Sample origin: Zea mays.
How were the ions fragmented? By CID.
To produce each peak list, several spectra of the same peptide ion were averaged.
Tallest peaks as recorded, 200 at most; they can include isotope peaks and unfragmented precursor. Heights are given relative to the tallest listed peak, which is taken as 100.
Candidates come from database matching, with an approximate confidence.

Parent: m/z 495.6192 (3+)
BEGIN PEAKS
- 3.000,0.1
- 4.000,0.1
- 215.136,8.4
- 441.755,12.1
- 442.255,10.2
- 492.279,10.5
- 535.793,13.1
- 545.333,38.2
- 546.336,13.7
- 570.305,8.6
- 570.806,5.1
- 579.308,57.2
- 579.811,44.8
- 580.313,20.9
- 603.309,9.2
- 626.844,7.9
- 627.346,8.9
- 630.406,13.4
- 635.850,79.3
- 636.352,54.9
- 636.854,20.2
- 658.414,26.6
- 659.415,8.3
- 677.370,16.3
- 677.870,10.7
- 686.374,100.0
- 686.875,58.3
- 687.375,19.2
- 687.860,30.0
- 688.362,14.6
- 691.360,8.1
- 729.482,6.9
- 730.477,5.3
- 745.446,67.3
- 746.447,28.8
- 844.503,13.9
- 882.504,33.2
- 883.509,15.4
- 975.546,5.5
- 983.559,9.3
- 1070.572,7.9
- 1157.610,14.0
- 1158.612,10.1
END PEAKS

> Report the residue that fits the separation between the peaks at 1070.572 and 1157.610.
Gap of 87.038 observed, consistent with residue mass 87.032 for serine (S).

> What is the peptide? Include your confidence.
ITISSTHSLGILSR
Probability correct: 99%

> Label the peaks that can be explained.
- b2, 215.136
- y8²⁺, 441.755
- y8²⁺ isotope, 442.255
- y9²⁺, 492.279
- y10²⁺, 535.793
- y5, 545.333
- y5 isotope, 546.336
- y11-H2O²⁺, 570.305
- y11-H2O²⁺ isotope, 570.806
- y11²⁺, 579.308
- y11²⁺ isotope, 579.811
- y11²⁺ 2nd isotope, 580.313
- y12-H2O²⁺, 626.844
- y12-H2O²⁺ isotope, 627.346
- y12²⁺, 635.850
- y12²⁺ isotope, 636.352
- y12²⁺ 2nd isotope, 636.854
- y6, 658.414
- y6 isotope, 659.415
- y13-H2O²⁺, 677.370
- y13-H2O²⁺ isotope, 677.870
- y13²⁺, 686.374
- y13²⁺ isotope, 686.875
- y13²⁺ 2nd isotope, 687.375
- y7, 745.446
- y7 isotope, 746.447
- y8, 882.504
- y8 isotope, 883.509
- y10, 1070.572
- y11, 1157.610
- y11 isotope, 1158.612

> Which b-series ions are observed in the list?
b2.

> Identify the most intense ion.
Identity of m/z 686.374: y13²⁺ - the last 13 residues (TISSTHSLGILSR), charge 2+.